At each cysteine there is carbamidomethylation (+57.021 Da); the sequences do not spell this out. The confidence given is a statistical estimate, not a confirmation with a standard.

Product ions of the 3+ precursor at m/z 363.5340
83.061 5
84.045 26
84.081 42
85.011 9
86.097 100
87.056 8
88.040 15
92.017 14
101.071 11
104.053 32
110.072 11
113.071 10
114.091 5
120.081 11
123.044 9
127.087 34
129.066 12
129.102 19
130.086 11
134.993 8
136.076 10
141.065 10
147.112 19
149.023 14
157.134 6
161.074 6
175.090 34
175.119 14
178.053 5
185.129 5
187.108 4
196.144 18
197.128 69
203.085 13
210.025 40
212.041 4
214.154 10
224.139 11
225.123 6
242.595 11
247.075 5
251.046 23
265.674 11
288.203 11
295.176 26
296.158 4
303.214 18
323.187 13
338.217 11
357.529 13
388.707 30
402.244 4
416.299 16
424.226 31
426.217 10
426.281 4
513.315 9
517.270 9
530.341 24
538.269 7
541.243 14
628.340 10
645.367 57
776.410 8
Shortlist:
1. QLAMDNIRK | very strong, 99%
Calculated mass: 1087.5808 Da; Precursor error: -0.6 ppm; Explained intensity: 63%; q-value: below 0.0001; Measured neutral mass: 1087.580 Da
Fragment annotation: 84.045 is immonium Q-NH3, 84.081 is immonium K-NH3, 86.097 is immonium L/I, 87.056 is immonium N, 88.040 is immonium D, 101.071 is a1, 104.053 is immonium M, 129.102 is y1-H2O, 130.086 is y1-NH3, 147.112 is y1, 157.134 is int(LA-CO), 175.090 is int(AM-CO), 185.129 is int(LA), 203.085 is int(AM), 214.154 is a2, 224.139 is b2-H2O, 225.123 is b2-NH3, 247.075 is int(MD), 265.674 is y4++, 295.176 is b3-H2O, 296.158 is b3-NH3, 303.214 is y2, 323.187 is y5++, 357.529 is parent-H2O+++, 388.707 is y6++, 416.299 is y3, 424.226 is y7++, 426.217 is b4-H2O, 513.315 is y4-NH3, 530.341 is y4, 541.243 is b5-H2O, 628.340 is y5-NH3, 645.367 is y5, 776.410 is y6

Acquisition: Sample species: Arabidopsis thaliana. Protease used: trypsin.